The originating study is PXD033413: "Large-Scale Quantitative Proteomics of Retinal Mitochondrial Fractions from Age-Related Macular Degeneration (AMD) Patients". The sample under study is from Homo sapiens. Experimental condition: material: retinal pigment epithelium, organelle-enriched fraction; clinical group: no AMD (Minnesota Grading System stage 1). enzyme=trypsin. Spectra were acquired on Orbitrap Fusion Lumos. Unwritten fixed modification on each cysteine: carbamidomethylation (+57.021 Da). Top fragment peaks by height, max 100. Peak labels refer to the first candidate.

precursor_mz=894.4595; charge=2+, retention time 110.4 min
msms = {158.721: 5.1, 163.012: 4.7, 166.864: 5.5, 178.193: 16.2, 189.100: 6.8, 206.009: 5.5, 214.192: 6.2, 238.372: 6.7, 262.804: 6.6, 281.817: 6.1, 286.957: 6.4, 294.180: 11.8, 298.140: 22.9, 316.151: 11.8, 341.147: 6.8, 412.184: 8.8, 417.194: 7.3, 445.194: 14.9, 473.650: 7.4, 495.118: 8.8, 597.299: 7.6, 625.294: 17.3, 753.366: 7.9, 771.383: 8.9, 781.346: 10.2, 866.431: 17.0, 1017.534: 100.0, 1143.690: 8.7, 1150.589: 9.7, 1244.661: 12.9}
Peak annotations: 294.180: y2, 1017.534: y9, 1244.661: y11, 316.151: b3, 445.194: b4, 771.383: b7, 298.140: b3-H2O, 417.194: a4, 341.147: internal PQD, 412.184: internal PQDA, 625.294: internal PQDANV
Assignment: DSLEVNIPQDANVVFK
ID confidence: probable
Molecular formula: C79H126N20O27
Observed mass: 1786.904 Da